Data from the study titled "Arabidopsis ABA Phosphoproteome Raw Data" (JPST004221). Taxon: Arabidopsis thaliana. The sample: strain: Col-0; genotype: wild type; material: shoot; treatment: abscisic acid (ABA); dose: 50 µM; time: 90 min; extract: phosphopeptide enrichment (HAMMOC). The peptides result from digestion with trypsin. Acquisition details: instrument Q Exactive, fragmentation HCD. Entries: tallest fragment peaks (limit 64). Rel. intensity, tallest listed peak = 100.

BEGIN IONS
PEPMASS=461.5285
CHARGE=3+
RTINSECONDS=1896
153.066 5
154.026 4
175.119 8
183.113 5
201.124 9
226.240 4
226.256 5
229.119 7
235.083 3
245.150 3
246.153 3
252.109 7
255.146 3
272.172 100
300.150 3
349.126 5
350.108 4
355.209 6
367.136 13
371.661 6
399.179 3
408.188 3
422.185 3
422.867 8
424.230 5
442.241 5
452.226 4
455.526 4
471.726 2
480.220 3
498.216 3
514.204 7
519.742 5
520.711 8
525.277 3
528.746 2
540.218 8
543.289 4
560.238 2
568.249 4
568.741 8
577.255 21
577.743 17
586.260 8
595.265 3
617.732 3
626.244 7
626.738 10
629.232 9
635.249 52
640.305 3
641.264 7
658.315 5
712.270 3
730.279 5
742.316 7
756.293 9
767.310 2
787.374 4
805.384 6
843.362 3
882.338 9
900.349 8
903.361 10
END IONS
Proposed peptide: LDNHFDTST(+79.97)PR (prob. 90%); else LDNHFDTS(+79.97)TPR (prob. 5%)
Precursor error: -1.9 ppm
Share of listed intensity explained: 66%
Observed mass: 1381.564 Da
Fragment annotation for the leading candidate:
m/z 175.119: y1
m/z 272.172: y2
m/z 540.218: y4
m/z 641.264: y5
m/z 756.293: y6
m/z 903.361: y7
m/z 520.711: y8^2
m/z 635.249: y10^2
m/z 229.119: b2
m/z 480.220: b4
m/z 742.316: b6
m/z 371.661: b6^2
m/z 843.362: b7
m/z 422.185: b7^2
m/z 255.146: y2-NH3
m/z 355.209: y3-H3PO4
m/z 442.241: y4-H3PO4
m/z 543.289: y5-H3PO4
m/z 658.315: y6-H3PO4
m/z 805.384: y7-H3PO4
m/z 471.726: y8-H3PO4^2
m/z 528.746: y9-H3PO4^2
m/z 586.260: y10-H3PO4^2
m/z 626.244: y10-H2O^2
m/z 626.738: y10-NH3^2
m/z 201.124: a2
m/z 452.226: a4
m/z 455.526: precursor-H2O^3
m/z 252.109: internal-NH
m/z 367.136: internal-DNH
m/z 399.179: internal-NHF
m/z 514.204: internal-DNHF